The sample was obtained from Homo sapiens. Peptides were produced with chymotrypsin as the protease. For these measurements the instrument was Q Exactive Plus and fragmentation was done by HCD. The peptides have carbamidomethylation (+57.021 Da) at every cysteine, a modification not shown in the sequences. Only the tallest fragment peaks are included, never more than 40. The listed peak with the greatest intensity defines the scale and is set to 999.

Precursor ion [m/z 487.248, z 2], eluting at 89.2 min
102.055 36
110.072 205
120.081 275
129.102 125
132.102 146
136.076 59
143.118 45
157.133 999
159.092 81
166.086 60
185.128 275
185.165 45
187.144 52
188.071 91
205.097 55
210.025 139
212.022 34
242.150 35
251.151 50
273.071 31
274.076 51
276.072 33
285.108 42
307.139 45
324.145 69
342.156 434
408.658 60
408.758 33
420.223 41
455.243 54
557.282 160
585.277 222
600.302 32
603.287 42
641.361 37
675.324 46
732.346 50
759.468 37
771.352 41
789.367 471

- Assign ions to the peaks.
  205.097 (y1+ +W), 342.156 (y2+ +H), 455.243 (y3+ +L), 675.324 (y5+ +GY), 732.346 (y6+ +G), 789.367 (y7+ +G), 185.128 (b2+ +AL), 242.150 (b3+ +G), 324.145 (y2-H2O+), 157.133 (a2+), 251.151 (int(LH)), 110.072 (imm. H), 136.076 (imm. Y), 159.092 (imm. W)

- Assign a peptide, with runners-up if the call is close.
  {"ALGGGYLHW": "firm"}

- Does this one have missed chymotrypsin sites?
  3, C-terminal to L2, Y6 and L7.

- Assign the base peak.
  m/z 157.133: a2+, the first 2 residues (AL), charge 1+, minus CO.

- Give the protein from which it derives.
  Large ribosomal subunit protein uL16m (MRPL16, Q9NX20), residues 91 to 99.